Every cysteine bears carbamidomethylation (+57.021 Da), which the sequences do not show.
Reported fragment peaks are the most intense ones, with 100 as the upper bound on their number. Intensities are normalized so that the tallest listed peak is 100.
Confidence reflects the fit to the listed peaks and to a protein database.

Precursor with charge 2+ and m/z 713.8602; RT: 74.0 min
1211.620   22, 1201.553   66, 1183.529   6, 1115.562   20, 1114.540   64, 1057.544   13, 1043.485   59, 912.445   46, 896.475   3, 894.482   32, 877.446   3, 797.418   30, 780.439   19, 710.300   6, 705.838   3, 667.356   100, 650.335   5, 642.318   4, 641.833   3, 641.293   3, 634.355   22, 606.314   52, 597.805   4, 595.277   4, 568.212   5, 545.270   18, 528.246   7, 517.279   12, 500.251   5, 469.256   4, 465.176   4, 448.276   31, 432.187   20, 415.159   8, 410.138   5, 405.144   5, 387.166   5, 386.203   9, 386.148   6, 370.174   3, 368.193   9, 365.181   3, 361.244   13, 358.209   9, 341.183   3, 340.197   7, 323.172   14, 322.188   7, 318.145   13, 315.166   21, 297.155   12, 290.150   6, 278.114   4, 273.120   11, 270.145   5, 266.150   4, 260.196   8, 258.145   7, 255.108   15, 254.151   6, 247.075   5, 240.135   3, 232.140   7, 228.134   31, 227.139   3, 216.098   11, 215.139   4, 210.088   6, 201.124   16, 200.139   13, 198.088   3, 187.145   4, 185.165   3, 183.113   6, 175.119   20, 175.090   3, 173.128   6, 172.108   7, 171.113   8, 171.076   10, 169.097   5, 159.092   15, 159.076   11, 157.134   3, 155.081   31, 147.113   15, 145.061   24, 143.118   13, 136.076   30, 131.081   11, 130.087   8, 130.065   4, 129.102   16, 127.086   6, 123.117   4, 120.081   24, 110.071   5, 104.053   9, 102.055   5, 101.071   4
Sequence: SGAPGYNLPTFFR
Est. probability: 0.99
Modifications: none | Chemical formula: C67H95N17O18 | Explained intensity: 32% | Backbone bonds with an ion: 9 of 12 | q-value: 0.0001 | Source protein: Aminotransferase class I/classII large domain-containing protein (Esi_0027_0091, D7FUE4) | Location: 351-363 | Protein's organism: Ectocarpus siliculosus | Order not shown by the fragments: S1-G2, P4-G5, P9-T10
Ions assigned: y5 = 667.356 | y10(2+) = 606.314 | y7 = 894.482 | Y immonium = 136.076 | F immonium = 120.081 | b2 = 145.061 | y10 = 1211.620 | y1 = 175.119 | internal-PGYN = 432.187 | y6 = 780.439 | internal-PGYNL = 545.270 | internal-PGY = 318.145 | y8 = 1057.544 | b3 = 216.098 | y2 = 322.188 | y5-NH3 = 650.335 | y3 = 469.256 | y10-NH3(2+) = 597.805 | b3-H2O = 198.088 | y11(2+) = 641.833 | b5 = 370.174
Likely co-fragmented peptide: GGISAMDYWSTLK/2 at m/z 714.85, with y1 = 147.113 | b3 = 228.134 | y2 = 260.196 | b4 = 315.166 | y3 = 361.244 | b5 = 386.203 | y4 = 448.276 | y5 = 634.355 | y6 = 797.418 | y7 = 912.445 | y8 = 1043.485 | y10 = 1201.553

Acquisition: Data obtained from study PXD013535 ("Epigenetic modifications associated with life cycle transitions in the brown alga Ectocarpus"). Derived from Ectocarpus siliculosus. Enzyme used for proteolysis: trypsin. These are HCD spectra acquired on Q Exactive HF-X.